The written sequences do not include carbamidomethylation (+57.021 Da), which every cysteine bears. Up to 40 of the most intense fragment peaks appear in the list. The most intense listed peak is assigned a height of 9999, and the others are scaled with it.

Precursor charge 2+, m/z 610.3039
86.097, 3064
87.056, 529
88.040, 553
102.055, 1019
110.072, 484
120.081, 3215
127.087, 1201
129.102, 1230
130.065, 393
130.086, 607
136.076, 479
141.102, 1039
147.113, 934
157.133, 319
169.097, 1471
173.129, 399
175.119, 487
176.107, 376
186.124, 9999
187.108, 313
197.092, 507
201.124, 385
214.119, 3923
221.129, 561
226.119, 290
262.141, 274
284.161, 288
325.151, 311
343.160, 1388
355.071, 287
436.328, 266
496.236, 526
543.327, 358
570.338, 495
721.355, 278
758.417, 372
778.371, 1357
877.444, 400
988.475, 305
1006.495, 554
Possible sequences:
1) NVEVGPQSFDK (secure)
Calculated monoisotopic mass: 1218.5881 Da
Mass error: +4.2 ppm
Explained intensity: 68%
Protein's organism: Sordaria macrospora
Order not fixed by the main ion series: N1-V2, P6-Q7, S8-F9
Fragment annotation: 87.056 is a1, 88.040 is immonium D, 102.055 is immonium E, 120.081 is immonium F, 129.102 is y1-H2O, 130.086 is y1-NH3, 147.113 is y1, 186.124 is a2, 197.092 is b2-NH3, 214.119 is b2, 226.119 is PQ internal, 262.141 is y2, 325.151 is b3-H2O, 343.160 is b3, 496.236 is y4, 721.355 is y6, 778.371 is y7, 877.444 is y8, 988.475 is y9-H2O, 1006.495 is y9

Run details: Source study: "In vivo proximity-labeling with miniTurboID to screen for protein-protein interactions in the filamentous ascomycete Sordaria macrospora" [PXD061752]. Taxon: Sordaria macrospora. Recorded for this sample: material: mycelium, biotin affinity-enriched proteins; medium: Biomalt maize medium. Protein cleavage by trypsin. The data come from Q Exactive HF. Peaks come from MaxQuant's processed lists, in which most multiply charged fragments are given as 1+.